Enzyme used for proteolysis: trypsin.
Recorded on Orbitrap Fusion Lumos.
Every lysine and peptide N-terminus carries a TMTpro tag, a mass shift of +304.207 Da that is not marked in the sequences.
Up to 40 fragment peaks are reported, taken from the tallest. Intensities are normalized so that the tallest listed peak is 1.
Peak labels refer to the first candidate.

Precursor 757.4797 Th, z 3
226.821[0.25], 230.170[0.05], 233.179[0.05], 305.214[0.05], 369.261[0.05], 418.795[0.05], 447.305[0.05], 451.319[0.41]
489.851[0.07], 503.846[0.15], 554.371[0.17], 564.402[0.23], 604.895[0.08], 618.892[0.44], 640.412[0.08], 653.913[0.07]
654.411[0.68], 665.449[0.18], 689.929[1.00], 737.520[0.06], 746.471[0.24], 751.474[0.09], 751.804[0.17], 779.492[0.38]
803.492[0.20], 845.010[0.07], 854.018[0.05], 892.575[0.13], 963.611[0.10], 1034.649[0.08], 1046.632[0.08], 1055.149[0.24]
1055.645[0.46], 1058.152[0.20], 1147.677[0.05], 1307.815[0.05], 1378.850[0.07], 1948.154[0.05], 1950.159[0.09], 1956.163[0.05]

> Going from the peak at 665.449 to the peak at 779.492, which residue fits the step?
The match is asparagine (N): gap 114.043, residue mass 114.043.

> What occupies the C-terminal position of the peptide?
K = lysine.

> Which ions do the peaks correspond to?
451.319: y1 +K; 564.402: y2 +L; 665.449: y3 +T; 779.492: y4 +N; 892.575: y5 +I; 963.611: y6 +A; 1034.649: y7 +A; 737.520: b1 +K; 369.261: b1(2+); 418.795: b2(2+) +V; 447.305: b3(2+) +G; 503.846: b4(2+) +L; 554.371: b5(2+) +T; 618.892: b6(2+) +E; 1307.815: b7 +A; 654.411: b7(2+); 1378.850: b8 +A; 689.929: b8(2+); 746.471: b9(2+) +I; 803.492: b10(2+) +N; 854.018: b11(2+) +T; 845.010: b11-H2O(2+); 751.474: precursor-H2O(3+); 751.804: precursor-NH3(3+); 305.214: whole tag

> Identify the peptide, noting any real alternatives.
1) KVGLTEAAINTLK	99%

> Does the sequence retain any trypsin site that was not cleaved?
1 (after K1).